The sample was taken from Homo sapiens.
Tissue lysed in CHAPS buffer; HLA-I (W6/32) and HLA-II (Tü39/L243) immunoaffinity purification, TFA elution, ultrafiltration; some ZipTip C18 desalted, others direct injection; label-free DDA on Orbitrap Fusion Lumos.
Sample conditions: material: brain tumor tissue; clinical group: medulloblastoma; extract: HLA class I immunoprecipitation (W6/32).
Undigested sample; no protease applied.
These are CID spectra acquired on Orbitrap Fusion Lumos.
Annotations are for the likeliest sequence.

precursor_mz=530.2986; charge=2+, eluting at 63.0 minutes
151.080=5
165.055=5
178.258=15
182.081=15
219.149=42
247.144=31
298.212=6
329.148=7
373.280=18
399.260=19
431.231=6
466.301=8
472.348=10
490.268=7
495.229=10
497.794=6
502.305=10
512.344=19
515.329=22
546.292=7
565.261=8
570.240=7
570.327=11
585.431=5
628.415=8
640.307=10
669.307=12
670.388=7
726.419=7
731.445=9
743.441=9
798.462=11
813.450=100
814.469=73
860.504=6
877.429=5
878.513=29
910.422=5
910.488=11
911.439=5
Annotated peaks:
y(1)	182.081
a(2)	219.149
b(2)	247.144
y(2)	329.148
b(5)	490.268
y(4)	570.327
y(6)	726.419
b(7)	731.445
y(7)	813.450
b(8)-H2O	860.504
b(8)	878.513
ID: FVSGVKIFY [confident, 99%]
Formula: C54H78N10O12
Error: +2.4 ppm
Share of listed intensity explained: 44%
Bond coverage: 5 of 8
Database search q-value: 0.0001
Order not fixed by the main ion series: F1-V2, G4-V5, K6-I7